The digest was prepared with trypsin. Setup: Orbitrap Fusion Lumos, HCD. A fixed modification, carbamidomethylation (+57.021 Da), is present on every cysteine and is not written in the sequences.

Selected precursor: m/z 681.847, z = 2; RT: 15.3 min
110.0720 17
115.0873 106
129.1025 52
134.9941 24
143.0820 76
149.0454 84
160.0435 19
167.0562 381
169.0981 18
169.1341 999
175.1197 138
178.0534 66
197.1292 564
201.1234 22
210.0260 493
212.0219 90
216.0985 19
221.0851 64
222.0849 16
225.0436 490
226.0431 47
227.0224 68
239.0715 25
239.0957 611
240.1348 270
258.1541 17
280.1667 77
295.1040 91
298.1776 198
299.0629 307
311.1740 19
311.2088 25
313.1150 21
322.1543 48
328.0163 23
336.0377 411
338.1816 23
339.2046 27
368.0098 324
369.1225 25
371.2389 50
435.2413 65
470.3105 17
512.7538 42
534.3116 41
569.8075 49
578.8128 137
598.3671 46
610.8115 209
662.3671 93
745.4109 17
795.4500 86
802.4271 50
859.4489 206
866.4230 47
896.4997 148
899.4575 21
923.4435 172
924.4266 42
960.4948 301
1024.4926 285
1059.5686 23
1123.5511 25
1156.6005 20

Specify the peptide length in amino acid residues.
14 amino acid residues.

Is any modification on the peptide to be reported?
Yes, the peptide bears oxidation on M8 and oxidation on M13.

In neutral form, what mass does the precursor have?
That works out to 1361.679 Da: (m/z − 1.00728) × 2.

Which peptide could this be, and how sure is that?
AAPVTGGM[Oxidation]GAVLM[Oxidation]R
Posterior probability: 99%

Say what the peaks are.
115.0873 = a2, 143.0820 = b2, 175.1197 = y1, 240.1348 = b3, 311.2088 = a4, 322.1543 = y2, 339.2046 = b4, 371.2389 = y3-CH4SO, 435.2413 = y3, 470.3105 = y4-CH4SO, 512.7538 = y10 2+, 534.3116 = y4, 578.8128 = y12-CH4SO 2+, 598.3671 = y6-CH4SO, 610.8115 = y12 2+, 662.3671 = y6, 802.4271 = y8-CH4SO, 859.4489 = y9-CH4SO, 866.4230 = y8, 923.4435 = y9, 960.4948 = y10-CH4SO, 1024.4926 = y10, 1059.5686 = y11-CH4SO, 1123.5511 = y11